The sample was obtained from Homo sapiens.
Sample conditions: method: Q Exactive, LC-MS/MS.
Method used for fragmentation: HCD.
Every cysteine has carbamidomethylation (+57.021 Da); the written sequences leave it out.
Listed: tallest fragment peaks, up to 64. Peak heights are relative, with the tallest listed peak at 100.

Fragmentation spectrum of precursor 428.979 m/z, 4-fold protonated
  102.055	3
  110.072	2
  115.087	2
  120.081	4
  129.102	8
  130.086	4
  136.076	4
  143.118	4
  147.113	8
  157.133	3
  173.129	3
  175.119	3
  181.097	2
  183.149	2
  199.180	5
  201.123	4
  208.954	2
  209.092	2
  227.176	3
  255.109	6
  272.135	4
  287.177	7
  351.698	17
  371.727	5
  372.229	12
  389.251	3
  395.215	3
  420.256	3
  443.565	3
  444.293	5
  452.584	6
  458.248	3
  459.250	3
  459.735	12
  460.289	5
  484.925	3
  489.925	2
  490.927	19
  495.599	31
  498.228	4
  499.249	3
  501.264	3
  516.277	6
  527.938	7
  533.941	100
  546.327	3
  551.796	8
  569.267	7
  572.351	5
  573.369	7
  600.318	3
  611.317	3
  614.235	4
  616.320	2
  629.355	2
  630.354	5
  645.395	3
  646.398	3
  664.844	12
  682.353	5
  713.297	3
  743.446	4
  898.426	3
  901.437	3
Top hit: IDRPEAISEERLRE
How sure: near certain, 99%
Calculated monoisotopic mass: 1711.8853 Da
Protein's organism: Homo sapiens
Stretches of unproven order: S8-E9, R11-E14
Fragment matches:
  102.055 immonium E
  201.123 a2+
  272.135 internal DR
  287.177 y4++
  351.698 y5++
  443.565 y11+++
  459.735 y7++
  495.599 y12+++
  498.228 internal DRPE
  516.277 y8++
  533.941 y13+++
  551.796 y9++
  611.317 b5+
  616.320 y10++
  664.844 y11++
  682.353 b6+
  901.437 y7-NH3+